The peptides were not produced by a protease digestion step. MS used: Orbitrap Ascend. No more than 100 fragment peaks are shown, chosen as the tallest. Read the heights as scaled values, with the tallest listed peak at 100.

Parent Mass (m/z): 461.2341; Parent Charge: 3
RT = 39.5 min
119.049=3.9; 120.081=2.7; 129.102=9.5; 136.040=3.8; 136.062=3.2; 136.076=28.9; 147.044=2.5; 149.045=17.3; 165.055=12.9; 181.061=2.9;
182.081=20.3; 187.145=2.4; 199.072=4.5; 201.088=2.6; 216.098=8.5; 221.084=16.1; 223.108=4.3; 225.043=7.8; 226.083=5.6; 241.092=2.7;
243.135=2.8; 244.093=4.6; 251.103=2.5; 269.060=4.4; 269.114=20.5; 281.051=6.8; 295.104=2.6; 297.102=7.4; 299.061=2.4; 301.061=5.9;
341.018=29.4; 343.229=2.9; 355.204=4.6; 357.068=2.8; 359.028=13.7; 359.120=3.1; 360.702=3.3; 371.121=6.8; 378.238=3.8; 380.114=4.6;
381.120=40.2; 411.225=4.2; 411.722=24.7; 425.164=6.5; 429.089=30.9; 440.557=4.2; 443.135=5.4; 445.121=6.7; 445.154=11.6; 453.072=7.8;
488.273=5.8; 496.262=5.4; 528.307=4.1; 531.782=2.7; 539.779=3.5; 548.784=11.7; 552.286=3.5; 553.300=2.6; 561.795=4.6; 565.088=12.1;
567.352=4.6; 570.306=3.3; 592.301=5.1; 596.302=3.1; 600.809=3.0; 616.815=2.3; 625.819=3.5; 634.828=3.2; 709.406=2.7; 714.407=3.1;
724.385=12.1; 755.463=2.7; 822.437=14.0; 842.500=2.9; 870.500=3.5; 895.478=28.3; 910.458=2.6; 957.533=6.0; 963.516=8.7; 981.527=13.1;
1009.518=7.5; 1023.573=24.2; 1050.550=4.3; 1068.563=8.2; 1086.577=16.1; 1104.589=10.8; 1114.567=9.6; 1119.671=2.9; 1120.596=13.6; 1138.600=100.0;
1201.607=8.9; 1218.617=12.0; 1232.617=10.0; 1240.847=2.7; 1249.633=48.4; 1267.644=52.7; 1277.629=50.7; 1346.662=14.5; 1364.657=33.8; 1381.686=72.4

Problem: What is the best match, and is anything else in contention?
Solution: NEDKWRGKVSY
Probability correct: 99%
Alternative assignments: none found

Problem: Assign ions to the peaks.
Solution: 136.08 = Imm-Y, 182.08 = y1+, 216.10 = a2+, 226.08 = b2-H2O+, 244.09 = b2+, 251.10 = y2-H2O+, 269.11 = y2+, 355.20 = y6++, 359.12 = b3+, 528.31 = internal-KWRG, 548.78 = b9-NH3++, 553.30 = y5+, 592.30 = b10-NH3++, 600.81 = b10++, 709.41 = y6+, 895.48 = y7+, 1023.57 = y8+, 1120.60 = y9-H2O+, 1138.60 = y9+, 1249.63 = y10-H2O+, 1267.64 = y10+, 1381.69 = parent+

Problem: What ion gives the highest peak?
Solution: The m/z 1138.600 peak is y9+, meaning the last 9 residues (DKWRGKVSY), charge 1+.

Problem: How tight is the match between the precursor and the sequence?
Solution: The calculated m/z is 461.2335, so the error is +1.3 ppm.